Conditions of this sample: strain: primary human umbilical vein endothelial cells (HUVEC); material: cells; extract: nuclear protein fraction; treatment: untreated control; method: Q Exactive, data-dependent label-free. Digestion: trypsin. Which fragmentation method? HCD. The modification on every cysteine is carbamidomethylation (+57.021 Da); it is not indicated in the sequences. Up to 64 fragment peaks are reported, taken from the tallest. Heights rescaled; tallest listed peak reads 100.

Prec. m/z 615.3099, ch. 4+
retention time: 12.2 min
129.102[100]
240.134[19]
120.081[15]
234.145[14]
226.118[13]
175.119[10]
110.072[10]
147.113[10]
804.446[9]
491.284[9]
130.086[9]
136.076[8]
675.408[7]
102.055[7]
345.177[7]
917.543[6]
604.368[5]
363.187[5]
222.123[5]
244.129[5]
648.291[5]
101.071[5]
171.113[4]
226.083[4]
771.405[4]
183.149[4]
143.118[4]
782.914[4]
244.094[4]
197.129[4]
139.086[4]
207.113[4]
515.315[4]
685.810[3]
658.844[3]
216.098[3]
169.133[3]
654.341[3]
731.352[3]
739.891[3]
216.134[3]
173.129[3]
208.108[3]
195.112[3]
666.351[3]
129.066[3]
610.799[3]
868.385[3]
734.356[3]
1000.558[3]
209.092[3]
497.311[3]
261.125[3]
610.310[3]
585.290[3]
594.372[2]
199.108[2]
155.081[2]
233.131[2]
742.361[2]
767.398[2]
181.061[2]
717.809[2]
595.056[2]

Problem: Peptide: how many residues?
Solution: Length: 21 residues.

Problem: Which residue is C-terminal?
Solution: Residue: lysine (K).

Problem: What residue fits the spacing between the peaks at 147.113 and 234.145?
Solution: The gap is 87.032, which matches serine (S), residue mass 87.032.

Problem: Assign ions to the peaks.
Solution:
- y1 +K, 147.113
- y2 +S, 234.145
- y3 +E, 363.187
- y4 +K, 491.284
- y5 +I, 604.368
- y6 +A, 675.408
- y7 +E, 804.446
- y8 +I, 917.543
- y11^2 +DKM(+15.99), 654.341
- y13^2 +SF, 771.405
- y19^3, 734.356
- b19^3, 742.361
- y1-18, 129.102
- y1-17, 130.086
- y2-18, 216.134
- y3-18, 345.177
- b2-18, 240.134
- a1, 102.055
- prec-18^4, 610.799
- imm. F, 120.081

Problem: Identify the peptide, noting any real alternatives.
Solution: EKNESNKSSFDKM(+15.99)IEAIKESK [0.99]

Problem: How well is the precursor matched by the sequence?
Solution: Calculated m/z 615.3087 implies an error of +1.9 ppm.

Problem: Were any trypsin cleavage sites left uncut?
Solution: Missed cleavages: 4; C-terminal to K2, K7, K12 and K18.

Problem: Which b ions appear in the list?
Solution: b19.

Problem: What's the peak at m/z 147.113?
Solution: The peak at m/z 147.113 comes from y1, that is, the last residue (K), charge 1+.